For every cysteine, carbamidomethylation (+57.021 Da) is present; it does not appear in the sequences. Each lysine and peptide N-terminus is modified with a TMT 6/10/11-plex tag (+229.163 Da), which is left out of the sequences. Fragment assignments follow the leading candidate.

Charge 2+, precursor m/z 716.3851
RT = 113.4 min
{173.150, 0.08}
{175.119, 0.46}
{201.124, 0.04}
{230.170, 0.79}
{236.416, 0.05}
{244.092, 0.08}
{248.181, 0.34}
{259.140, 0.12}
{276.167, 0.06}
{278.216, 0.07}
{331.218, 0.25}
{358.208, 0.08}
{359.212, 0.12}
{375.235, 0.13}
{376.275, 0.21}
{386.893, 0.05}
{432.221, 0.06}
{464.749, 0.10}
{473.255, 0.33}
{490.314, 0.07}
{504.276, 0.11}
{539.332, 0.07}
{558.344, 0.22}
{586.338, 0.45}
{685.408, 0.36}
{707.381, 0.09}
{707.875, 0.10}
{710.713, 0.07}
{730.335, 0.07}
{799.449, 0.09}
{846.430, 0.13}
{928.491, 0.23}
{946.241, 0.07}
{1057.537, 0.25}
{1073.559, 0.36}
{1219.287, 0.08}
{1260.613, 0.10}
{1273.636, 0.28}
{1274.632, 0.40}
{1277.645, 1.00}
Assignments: y1 +R (175.119) | y2 +T (276.167) | y3 +V (375.235) | y4 +E (504.276) | y7 +VNE (846.430) | y9 +NL (1073.559) | b1 +E (359.212) | b2 +N (473.255) | b3 +L (586.338) | b4 +V (685.408) | b5 +N (799.449) | b6 +E (928.491) | b7 +E (1057.537) | y2-NH3 (259.140) | y3-NH3 (358.208) | y6-NH3 (730.335) | a1 (331.218) | a3 (558.344) | p-H2O^2 (707.381) | p-NH3^2 (707.875) | internal VT (201.124) | internal NE (244.092) | whole tag (230.170)
Rank 1: ENLVNEEVTR (99%)
Chemical formula: C57[13C]4H103N16[15N]O22
Monoisotopic mass: 1430.7568 Da
Explained intensity: 61%
Bonds covered: 9 of 9
Precursor neutral mass: 1430.756 Da
Stretches of unproven order: none

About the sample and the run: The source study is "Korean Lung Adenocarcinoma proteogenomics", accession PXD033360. Taxon: Homo sapiens. Sample details: material: lung tissue; clinical group: never-smoker lung adenocarcinoma without EGFR or ALK alteration; extract: tryptic peptides, high-pH reversed-phase fraction, global proteome; fraction: 9. The protein sample was treated with trypsin for digestion. Spectra were acquired by HCD fragmentation; the instrument was Q Exactive.